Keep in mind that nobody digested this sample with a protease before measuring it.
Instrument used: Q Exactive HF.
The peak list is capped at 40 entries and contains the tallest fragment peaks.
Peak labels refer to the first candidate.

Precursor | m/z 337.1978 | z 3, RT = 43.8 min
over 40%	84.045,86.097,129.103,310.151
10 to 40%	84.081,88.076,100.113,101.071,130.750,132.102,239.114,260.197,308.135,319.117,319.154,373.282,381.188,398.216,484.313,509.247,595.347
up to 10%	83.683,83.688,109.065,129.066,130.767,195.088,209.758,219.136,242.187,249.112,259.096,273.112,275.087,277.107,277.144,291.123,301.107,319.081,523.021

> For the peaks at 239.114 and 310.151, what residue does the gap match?
The separation is 71.037, consistent with alanine (A) at residue mass 71.037.

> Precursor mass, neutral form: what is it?
Take the m/z, subtract 1.00728, multiply what remains by 3, and you get 1008.572 Da.

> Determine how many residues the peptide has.
Residues: 9.

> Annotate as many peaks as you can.
- y1 +L, 132.102
- y2 +K, 260.197
- y3 +L, 373.282
- b2 +TH, 239.114
- b3 +A, 310.151
- b4 +A, 381.188
- b5 +Q, 509.247
- b6^2 +Q, 319.154
- y2-H2O, 242.187
- y4-NH3, 484.313
- imm(Q-NH3), 84.045
- imm(K-NH3), 84.081
- imm(L/I), 86.097
- imm(Q), 101.071

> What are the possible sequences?
THAAQQLKL (firm)

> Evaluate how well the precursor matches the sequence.
The error is -0.1 ppm relative to the theoretical m/z of 337.1978.

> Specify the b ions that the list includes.
b2, b3, b4, b5 and b6.

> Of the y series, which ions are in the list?
y1, y2 and y3.

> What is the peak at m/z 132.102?
At m/z 132.102: y1, corresponding to the last residue (L), charge 1+.